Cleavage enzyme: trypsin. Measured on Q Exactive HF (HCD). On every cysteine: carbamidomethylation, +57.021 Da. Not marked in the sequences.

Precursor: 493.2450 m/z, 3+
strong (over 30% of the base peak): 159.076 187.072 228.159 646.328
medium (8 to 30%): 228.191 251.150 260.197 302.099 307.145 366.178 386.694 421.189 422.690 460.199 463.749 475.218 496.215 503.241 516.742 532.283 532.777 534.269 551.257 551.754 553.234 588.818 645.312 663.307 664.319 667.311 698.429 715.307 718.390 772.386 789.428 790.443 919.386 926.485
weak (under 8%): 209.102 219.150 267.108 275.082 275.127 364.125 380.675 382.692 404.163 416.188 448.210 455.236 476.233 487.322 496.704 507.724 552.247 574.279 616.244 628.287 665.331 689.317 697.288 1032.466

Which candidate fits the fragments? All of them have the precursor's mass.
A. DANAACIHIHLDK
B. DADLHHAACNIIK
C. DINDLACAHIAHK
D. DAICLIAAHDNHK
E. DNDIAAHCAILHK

It is B, DADLHHAACNIIK.

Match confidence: confident
Fragment matches: 260.197 is y2 +IK, 487.322 is y4 +NI, 718.390 is y6 +AC, 789.428 is y7 +A, 926.485 is y8 +H, 463.749 is y8²⁺, 532.283 is y9²⁺ +H, 588.818 is y10²⁺ +L, 646.328 is y11²⁺ +D, 187.072 is b2 +DA, 302.099 is b3 +D, 552.247 is b5 +LH, 380.675 is b7²⁺ +HA, 416.188 is b8²⁺ +A, 496.215 is b9²⁺ +C, 553.234 is b10²⁺ +N, 455.236 is y8-NH3²⁺, 159.076 is a2, 209.102 is HA internal, 251.150 is LH internal, 275.082 is CN internal, 275.127 is HH internal, 366.178 is DLH internal, 503.241 is DLHH internal